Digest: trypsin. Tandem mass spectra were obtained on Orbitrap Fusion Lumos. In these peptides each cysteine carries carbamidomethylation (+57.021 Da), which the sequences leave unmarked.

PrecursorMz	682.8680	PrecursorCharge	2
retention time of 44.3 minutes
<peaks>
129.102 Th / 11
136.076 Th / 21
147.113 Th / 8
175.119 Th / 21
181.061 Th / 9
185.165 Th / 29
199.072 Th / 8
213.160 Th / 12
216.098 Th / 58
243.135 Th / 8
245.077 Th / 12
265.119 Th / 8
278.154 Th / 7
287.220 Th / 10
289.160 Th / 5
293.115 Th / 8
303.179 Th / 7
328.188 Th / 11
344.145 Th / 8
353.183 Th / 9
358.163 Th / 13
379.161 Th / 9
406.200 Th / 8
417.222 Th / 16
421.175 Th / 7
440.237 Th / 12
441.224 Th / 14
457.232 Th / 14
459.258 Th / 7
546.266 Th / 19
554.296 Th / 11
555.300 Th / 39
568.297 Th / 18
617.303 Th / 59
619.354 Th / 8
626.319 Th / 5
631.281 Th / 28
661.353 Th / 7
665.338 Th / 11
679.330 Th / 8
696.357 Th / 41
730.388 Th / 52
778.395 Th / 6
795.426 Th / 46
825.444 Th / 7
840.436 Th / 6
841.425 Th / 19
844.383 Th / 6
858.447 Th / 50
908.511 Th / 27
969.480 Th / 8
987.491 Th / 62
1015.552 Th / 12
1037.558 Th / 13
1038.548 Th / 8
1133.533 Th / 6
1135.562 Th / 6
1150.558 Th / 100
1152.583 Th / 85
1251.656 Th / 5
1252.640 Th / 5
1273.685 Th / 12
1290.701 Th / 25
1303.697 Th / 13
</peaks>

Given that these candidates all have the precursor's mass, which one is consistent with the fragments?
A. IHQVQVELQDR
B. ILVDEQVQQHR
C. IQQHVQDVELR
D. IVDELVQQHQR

IVDELVQQHQR, choice D.

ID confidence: 0.99
Fragment matches: y1 = 175.119, a2 = 185.165, b2 = 213.160, y2 = 303.179, b3 = 328.188, int. VDE = 344.145, int. DEL = 358.163, y3 = 440.237, b4 = 457.232, y4 = 568.297, y5-NH3 = 679.330, y5 = 696.357, y6-NH3 = 778.395, y6 = 795.426, y7 = 908.511, y8 = 1037.558, y9-NH3 = 1135.562, y9 = 1152.583, y10 = 1251.656